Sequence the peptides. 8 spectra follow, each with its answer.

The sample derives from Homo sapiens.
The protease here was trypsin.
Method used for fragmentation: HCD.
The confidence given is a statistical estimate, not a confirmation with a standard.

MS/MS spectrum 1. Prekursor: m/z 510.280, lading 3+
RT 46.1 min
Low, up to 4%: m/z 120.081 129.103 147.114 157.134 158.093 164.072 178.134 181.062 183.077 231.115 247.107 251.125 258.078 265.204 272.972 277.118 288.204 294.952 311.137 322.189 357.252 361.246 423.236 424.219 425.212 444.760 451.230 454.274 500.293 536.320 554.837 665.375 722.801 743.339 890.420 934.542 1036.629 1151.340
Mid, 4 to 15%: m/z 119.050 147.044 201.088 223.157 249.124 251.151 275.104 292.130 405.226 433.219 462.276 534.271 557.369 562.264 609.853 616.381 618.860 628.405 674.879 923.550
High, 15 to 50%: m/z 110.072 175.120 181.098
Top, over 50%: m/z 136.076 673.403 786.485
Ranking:
1. YQEALHLGSQLLR with an M+1 precursor - good
Calculated monoisotopic mass: 1526.8205 Da
Fragment annotation: y1 at 175.120 | y2 at 288.204 | y5 at 616.381 | y6 at 673.403 | y7 at 786.485 | y8 at 923.550 | y8++ at 462.276 | y9 at 1036.629 | y11++ at 618.860 | b2 at 292.130 | y1-NH3 at 158.093 | y11-H2O++ at 609.853 | b2-NH3 at 275.104 | int. EA-H2O at 183.077 | int. EA at 201.088 | int. LH-CO at 223.157 | int. LH at 251.151 | int. ALH at 322.189 | int. EALH at 451.230 | imm. H at 110.072 | imm. Y at 136.076

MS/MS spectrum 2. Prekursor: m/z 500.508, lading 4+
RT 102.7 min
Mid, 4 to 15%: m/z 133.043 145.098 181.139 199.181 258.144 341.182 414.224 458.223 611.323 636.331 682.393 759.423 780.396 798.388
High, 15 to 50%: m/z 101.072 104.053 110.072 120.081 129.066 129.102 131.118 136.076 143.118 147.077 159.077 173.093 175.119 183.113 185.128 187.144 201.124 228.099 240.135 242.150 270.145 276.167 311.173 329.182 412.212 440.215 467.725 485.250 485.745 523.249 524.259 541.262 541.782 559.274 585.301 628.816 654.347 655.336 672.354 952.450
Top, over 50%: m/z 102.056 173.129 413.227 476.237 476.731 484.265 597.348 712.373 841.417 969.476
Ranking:
1. EKAETLASSLQEDLAHTR - firm
Calculated monoisotopic mass: 1998.0018 Da
Fragment annotation: y1 at 175.119 | y2 at 276.167 | y3 at 413.227 | y4 at 484.265 | y5 at 597.348 | y6 at 712.373 | y7 at 841.417 | y8 at 969.476 | y9++ at 541.782 | y10++ at 585.301 | y11++ at 628.816 | b2 at 258.144 | b3 at 329.182 | b4 at 458.223 | b5 at 559.274 | b6 at 672.354 | y8-NH3 at 952.450 | y8-H2O++ at 476.237 | y8-NH3++ at 476.731 | b2-H2O at 240.135 | b3-H2O at 311.173 | b4-H2O at 440.215 | b5-H2O at 541.262 | b6-H2O at 654.347 | b6-NH3 at 655.336 | a1 at 102.056 | int. AS at 159.077 | int. SL-CO at 173.129 | int. SL-H2O at 183.113 | int. LA at 185.128 | int. SL at 201.124 | int. LQ at 242.150 | imm. Q at 101.072 | imm. H at 110.072

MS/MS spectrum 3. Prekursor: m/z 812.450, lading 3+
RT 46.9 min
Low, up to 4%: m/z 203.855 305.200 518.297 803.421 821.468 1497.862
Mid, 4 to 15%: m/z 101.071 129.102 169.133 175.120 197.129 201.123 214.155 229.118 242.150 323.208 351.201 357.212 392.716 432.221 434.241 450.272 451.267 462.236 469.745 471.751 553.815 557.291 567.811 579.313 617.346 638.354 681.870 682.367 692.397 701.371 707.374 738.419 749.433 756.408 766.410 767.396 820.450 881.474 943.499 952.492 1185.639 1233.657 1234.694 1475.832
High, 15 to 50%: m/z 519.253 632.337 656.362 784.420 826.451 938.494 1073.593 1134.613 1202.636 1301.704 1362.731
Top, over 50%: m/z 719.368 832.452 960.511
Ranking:
1. EKVEAVQPGPVVELQLSLSQER - good
Calculated monoisotopic mass: 2434.3068 Da
Fragment annotation: y1 at 175.120 | y3 at 432.221 | y4 at 519.253 | y5 at 632.337 | y6 at 719.368 | y7 at 832.452 | y8 at 960.511 | y9 at 1073.593 | y10 at 1202.636 | y11 at 1301.704 | y15++ at 826.451 | b3 at 357.212 | b5 at 557.291 | b6 at 656.362 | b7 at 784.420 | b7++ at 392.716 | b8 at 881.474 | b9 at 938.494 | b9++ at 469.745 | b11 at 1134.613 | b11++ at 567.811 | b12++ at 617.346 | b13 at 1362.731 | b13++ at 681.870 | y8-H2O++ at 471.751 | b6-H2O at 638.354 | b7-H2O at 766.410 | b7-NH3 at 767.396 | int. PV-CO at 169.133 | int. PV at 197.129 | int. LS at 201.123 | int. LQ-CO at 214.155 | int. VE at 229.118 | int. LQ at 242.150 | int. PGPV at 351.201 | int. PGPVV at 450.272 | int. PGPVVE at 579.313 | imm. Q at 101.071 | b13++ isotope at 682.367

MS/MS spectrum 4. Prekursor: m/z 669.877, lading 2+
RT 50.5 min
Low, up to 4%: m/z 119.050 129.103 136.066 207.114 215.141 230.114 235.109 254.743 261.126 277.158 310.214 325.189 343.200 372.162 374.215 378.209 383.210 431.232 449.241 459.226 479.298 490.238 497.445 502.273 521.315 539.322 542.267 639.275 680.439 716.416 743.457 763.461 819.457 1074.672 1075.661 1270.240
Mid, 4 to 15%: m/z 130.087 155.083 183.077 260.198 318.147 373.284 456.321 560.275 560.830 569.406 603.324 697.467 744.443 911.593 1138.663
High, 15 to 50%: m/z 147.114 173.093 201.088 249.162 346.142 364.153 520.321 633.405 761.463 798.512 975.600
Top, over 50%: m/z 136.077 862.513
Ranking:
1. EAYLTQLM[+15.9949]IIK - firm
Calculated monoisotopic mass: 1337.7265 Da
Fragment annotation: y1 at 147.114 | y2 at 260.198 | y3 at 373.284 | y4 at 520.321 | y5 at 633.405 | y6 at 761.463 | y7 at 862.513 | y8 at 975.600 | y9 at 1138.663 | b2 at 201.088 | b3 at 364.153 | y1-H2O at 129.103 | y1-NH3 at 130.087 | y4-CH4SO at 456.321 | y5-CH4SO at 569.406 | y6-CH4SO at 697.467 | y6-NH3 at 744.443 | y7-CH4SO at 798.512 | y8-CH4SO at 911.593 | y8-H2O++ at 479.298 | y9-CH4SO at 1074.672 | y9-H2O++ at 560.830 | b2-H2O at 183.077 | b3-H2O at 346.142 | b4-H2O at 459.226 | b5-H2O at 560.275 | a2 at 173.093 | int. AY-CO at 207.114 | int. LT at 215.141 | int. TQ at 230.114 | int. AY at 235.109 | int. YL-CO at 249.162 | int. YL at 277.158 | int. LTQ-H2O at 325.189 | int. LTQ at 343.200 | int. LM[+15.9949]I at 374.215 | int. AYLT at 449.241 | int. TQLM[+15.9949] at 490.238 | int. QLM[+15.9949]I at 502.273 | imm. Y at 136.077

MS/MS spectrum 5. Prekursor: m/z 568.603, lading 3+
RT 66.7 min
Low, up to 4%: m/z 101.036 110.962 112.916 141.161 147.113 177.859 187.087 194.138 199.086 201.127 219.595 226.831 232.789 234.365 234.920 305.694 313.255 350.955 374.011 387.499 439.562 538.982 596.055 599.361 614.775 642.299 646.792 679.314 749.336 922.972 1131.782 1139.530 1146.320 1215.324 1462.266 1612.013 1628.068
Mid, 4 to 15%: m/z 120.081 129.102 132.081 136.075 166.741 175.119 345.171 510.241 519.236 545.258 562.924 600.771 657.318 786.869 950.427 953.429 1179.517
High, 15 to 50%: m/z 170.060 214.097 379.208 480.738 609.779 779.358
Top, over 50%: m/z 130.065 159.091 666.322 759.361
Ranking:
1. WWLEEYRFDGFR - firm
Calculated monoisotopic mass: 1702.7892 Da
Fragment annotation: y1 at 175.119 | y3 at 379.208 | y7++ at 480.738 | y8++ at 545.258 | y9++ at 609.779 | y10++ at 666.322 | y11++ at 759.361 | y9-H2O++ at 600.771 | y10-H2O++ at 657.318 | a2 at 345.171 | parent-NH3+++ at 562.924 | imm. F at 120.081 | imm. Y at 136.075 | imm. W at 159.091

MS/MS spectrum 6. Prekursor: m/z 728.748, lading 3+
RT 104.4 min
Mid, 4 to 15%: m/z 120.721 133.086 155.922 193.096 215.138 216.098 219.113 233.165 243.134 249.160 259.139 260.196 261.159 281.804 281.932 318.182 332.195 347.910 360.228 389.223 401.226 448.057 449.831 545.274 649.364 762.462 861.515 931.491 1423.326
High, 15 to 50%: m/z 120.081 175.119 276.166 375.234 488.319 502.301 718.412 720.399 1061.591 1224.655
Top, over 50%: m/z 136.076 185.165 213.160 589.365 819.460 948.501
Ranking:
1. LVFLAAFVVYLETETLVTR - firm
Calculated monoisotopic mass: 2183.2242 Da
Fragment annotation: y1 at 175.119 | y2 at 276.166 | y3 at 375.234 | y4 at 488.319 | y5 at 589.365 | y6 at 718.412 | y7 at 819.460 | y8 at 948.501 | y9 at 1061.591 | y10 at 1224.655 | b2 at 213.160 | b3 at 360.228 | b7 at 762.462 | b8 at 861.515 | y2-NH3 at 259.139 | y7-H2O++ at 401.226 | a2 at 185.165 | int. TL at 215.138 | int. AF at 219.113 | int. FL-CO at 233.165 | int. LE at 243.134 | int. FL at 261.159 | int. AFV at 318.182 | int. FLA at 332.195 | imm. F at 120.081 | imm. Y at 136.076

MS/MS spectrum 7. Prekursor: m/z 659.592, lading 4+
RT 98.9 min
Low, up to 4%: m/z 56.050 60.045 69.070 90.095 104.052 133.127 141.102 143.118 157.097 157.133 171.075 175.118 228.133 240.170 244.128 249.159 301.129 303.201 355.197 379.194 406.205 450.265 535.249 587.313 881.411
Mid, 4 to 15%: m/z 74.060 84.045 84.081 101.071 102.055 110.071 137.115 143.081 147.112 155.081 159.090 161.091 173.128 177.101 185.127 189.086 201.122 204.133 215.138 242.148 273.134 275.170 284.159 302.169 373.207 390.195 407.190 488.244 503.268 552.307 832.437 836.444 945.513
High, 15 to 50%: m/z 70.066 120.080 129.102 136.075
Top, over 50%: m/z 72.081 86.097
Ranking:
1. KYGGPPPDSVYSGVQPGIGTEVFVGK - good
Calculated monoisotopic mass: 2634.3330 Da
Fragment annotation: y1 at 147.112 | y1++ at 74.060 | y2 at 204.133 | y3 at 303.201 | y4 at 450.265 | y5++ at 275.170 | y8 at 836.444 | y11++ at 552.307 | b4 at 406.205 | b5 at 503.268 | y1-H2O at 129.102 | b9-H2O at 881.411 | int. GP at 155.081 | int. GV at 157.097 | int. VQ at 228.133 | int. SGV at 244.128 | int. PPPD at 407.190 | imm. S at 60.045 | imm. P at 70.066 | imm. V at 72.081 | imm. E-H2O at 84.045 | imm. K-NH3 at 84.081 | imm. L/I at 86.097 | imm. Q at 101.071 | imm. E at 102.055 | imm. F at 120.080 | imm. Y at 136.075

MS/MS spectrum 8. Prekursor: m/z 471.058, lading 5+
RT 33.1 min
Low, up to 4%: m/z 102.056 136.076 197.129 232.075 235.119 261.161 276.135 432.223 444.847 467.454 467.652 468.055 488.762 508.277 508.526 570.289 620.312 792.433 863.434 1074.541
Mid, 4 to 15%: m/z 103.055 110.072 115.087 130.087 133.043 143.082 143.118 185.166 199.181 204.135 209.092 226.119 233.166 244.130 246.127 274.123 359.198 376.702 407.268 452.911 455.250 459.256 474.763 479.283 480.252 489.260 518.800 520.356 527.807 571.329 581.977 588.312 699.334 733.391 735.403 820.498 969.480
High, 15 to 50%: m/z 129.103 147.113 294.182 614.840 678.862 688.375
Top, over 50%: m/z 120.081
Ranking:
1. DKSKEFQLFSSPHGKDLLFK - firm
Calculated monoisotopic mass: 2350.2321 Da
Fragment annotation: y1 at 147.113 | y2 at 294.182 | y3 at 407.268 | y3++ at 204.135 | y4 at 520.356 | y7 at 820.498 | y8++ at 479.283 | y9++ at 527.807 | y10++ at 571.329 | y11++ at 614.840 | y12++ at 688.375 | b2 at 244.130 | b4 at 459.256 | b7 at 863.434 | b7++ at 432.223 | b8++ at 488.762 | y1-H2O at 129.103 | y1-NH3 at 130.087 | y9-H2O++ at 518.800 | b2-H2O at 226.119 | b5-H2O at 570.289 | b8-NH3++ at 480.252 | parent-H2O^5 at 467.454 | parent-NH3^5 at 467.652 | int. LF-CO at 233.166 | int. PH at 235.119 | int. LF at 261.161 | int. FQ at 276.135 | imm. E at 102.056 | imm. H at 110.072 | imm. F at 120.081